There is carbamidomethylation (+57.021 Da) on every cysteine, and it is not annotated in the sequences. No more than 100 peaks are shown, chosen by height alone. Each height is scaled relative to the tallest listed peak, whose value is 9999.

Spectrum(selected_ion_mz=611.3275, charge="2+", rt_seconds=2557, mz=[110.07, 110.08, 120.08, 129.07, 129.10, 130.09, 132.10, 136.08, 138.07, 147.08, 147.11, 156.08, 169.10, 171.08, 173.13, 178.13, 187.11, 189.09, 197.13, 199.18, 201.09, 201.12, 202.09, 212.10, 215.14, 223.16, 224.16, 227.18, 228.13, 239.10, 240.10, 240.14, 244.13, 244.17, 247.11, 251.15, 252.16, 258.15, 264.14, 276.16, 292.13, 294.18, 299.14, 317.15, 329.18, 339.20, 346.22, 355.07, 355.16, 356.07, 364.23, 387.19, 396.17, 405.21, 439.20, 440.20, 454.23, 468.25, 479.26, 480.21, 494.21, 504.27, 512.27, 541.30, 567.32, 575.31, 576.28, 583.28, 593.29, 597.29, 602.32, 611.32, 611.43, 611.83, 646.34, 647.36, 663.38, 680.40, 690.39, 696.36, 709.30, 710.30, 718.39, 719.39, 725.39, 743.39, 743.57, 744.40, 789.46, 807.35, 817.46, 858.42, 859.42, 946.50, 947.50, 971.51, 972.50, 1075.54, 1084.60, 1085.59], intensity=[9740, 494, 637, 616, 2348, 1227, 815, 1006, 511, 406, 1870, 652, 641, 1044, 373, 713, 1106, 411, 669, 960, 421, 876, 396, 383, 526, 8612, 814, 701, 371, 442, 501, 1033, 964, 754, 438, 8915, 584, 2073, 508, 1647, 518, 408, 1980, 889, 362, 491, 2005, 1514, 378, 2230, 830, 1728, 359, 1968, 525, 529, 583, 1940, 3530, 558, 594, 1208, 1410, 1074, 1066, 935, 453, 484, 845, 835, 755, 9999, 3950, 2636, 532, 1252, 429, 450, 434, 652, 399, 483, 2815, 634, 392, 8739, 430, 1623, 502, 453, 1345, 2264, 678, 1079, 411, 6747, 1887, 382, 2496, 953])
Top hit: HLLDPAAVEEK
Match confidence: firm
Alternative assignments: none found
Modified residues: none
Calculated monoisotopic mass: 1220.6401 Da
Error: +0.3 ppm
Matched intensity: 61%
Bond coverage: 10 of 10
Protein: Isoleucine--tRNA ligase, cytoplasmic (iars1, A0A8N7UZX0)
Organism: Danio rerio
Precursor neutral mass: 1220.640 Da
Ions assigned:
  110.07 imm(H)
  129.10 y1-H2O
  130.09 y1-NH3
  147.11 y1
  169.10 internal PA
  199.18 internal LL-CO
  223.16 a2
  224.16 a2+i
  227.18 internal LL
  240.14 internal PAA
  251.15 b2
  252.16 b2+i
  258.15 y2-H2O
  276.16 y2
  339.20 internal PAAV
  346.22 b3-H2O
  355.16 internal DPAA
  364.23 b3
  387.19 y3-H2O
  468.25 internal PAAVE
  479.26 b4
  504.27 y4
  575.31 y5
  597.29 internal PAAVEE
  602.32 p-H2O^2
  646.34 y6
  718.39 b7
  719.39 b7+i
  725.39 y7-H2O
  743.39 y7
  744.40 y7+i
  789.46 a8
  817.46 b8
  858.42 y8
  859.42 y8+i
  946.50 b9
  947.50 b9+i
  971.51 y9
  972.50 y9+i
  1075.54 b10
  1084.60 y10
  1085.59 y10+i

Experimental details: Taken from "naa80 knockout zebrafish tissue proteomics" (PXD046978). Taxonomy: Danio rerio. Sample conditions: material: gut; genotype: wild type. Proteins were digested with trypsin. Fragmentation was carried out by HCD, with Orbitrap Exploris 480 as the instrument.